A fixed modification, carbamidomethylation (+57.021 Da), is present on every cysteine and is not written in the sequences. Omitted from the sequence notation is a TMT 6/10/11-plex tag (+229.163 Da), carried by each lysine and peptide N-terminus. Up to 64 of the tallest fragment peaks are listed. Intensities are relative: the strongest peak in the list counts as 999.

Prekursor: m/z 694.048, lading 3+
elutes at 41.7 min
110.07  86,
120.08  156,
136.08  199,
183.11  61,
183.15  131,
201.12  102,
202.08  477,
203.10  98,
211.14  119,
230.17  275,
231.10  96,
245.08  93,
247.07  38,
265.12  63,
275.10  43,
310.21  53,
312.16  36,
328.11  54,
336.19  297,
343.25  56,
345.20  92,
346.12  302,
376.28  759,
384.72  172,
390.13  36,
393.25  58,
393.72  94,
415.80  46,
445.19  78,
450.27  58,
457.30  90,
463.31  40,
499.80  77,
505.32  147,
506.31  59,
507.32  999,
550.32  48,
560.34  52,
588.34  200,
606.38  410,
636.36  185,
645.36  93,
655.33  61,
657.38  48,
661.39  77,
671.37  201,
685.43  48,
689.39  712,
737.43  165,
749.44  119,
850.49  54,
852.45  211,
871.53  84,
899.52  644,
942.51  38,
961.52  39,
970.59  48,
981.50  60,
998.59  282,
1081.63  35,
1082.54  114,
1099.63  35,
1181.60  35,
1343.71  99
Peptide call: LNMTPIVTEDMVMK
How sure: 99%
Calculated monoisotopic mass: 2079.1184 Da; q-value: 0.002; Precursor neutral mass: 2079.122 Da; Order not fixed by the main ion series: P5-I6
Fragment matches:
183.11,int(VT-H2O)
183.15,int(PI-CO)
201.12,int(VT)
203.10,int(TE-CO)
211.14,int(PI)
230.17,whole tag
231.10,int(TE)
245.08,int(ED)
247.07,int(DM)
310.21,int(PIV)
328.11,int(TED-H2O)
343.25,b1
346.12,int(TED)
376.28,y1
445.19,int(VTED)
457.30,b2
507.32,y2
560.34,a3
588.34,b3
606.38,y3
655.33,int(PIVTED)
661.39,a4
671.37,b4-H2O
689.39,b4
737.43,y4
852.45,y5
899.52,b6
970.59,a7
981.50,y6
998.59,b7
1081.63,b8-H2O
1082.54,y7
1099.63,b8
1181.60,y8
1343.71,b10

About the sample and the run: In terms of species, the sample is from Chryseobacterium sp. P567. Sample conditions: strain: WX1; material: cells; time: 24 h; medium: doxycycline degradation medium. The proteins had been digested by trypsin. Fragment spectra were generated by HCD and measured on Orbitrap Exploris 480.